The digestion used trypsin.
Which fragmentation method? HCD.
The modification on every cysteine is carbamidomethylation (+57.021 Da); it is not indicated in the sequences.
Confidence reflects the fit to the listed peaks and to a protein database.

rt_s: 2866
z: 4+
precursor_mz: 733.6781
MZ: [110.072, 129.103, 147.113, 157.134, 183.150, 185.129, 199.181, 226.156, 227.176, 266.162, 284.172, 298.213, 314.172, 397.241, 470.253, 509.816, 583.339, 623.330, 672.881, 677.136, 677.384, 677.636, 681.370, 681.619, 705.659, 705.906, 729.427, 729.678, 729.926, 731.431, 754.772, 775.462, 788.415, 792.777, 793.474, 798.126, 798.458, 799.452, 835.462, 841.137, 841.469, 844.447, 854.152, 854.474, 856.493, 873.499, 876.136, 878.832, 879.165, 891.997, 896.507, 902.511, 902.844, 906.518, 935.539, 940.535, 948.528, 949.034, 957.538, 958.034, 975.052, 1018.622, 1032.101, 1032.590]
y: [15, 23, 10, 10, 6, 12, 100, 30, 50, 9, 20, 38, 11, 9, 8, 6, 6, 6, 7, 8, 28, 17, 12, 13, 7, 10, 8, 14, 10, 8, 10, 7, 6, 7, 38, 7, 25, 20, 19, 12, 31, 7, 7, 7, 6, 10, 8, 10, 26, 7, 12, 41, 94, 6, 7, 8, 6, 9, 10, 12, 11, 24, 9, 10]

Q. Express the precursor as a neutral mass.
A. Take the m/z, subtract 1.00728, multiply what remains by 4, and you get 2930.683 Da.

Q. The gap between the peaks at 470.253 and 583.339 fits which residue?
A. The gap amounts to 113.086; the matching residue is leucine or isoleucine (L/I) at residue mass 113.084.

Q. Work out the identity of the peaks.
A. y1 +K (147.113), y2 +H (284.172), y3 +W (470.253), y4 +L (583.339), y6 +PI (793.474), y6^2+ (397.241), y8 +PK (1018.622), y8^2+ (509.816), y14^2+ (799.452), y16^2+ +TI (906.518), y17^2+ +H (975.052), y21^3+ (798.126), y22^3+ +E (841.137), y23^3+ +L (878.832), y24^3+ +A (902.511), y24^4+ (677.136), b2 +LI (227.176), b3 +A (298.213), b18^2+ (957.538), y1-H2O (129.103), y2-H2O (266.162), b17-H2O^2+ (891.997), b18-H2O^2+ (948.528), b18-NH3^2+ (949.034), a2 (199.181), precursor-NH3^4+ (729.427), int(IA-CO) (157.134), int(IA) (185.129), int(PK) (226.156), int(ALE) (314.172), imm(H) (110.072), precursor-NH3^4+ 13C (729.678), precursor-NH3^4+ 13C2 (729.926), y22^3+ 13C (841.469), y23^3+ 13C (879.165), y24^3+ 13C (902.844), b18^2+ 13C (958.034)

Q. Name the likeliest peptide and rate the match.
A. LIALEMAKIHTIHANGSLPKPILWHK
Probability correct: 99%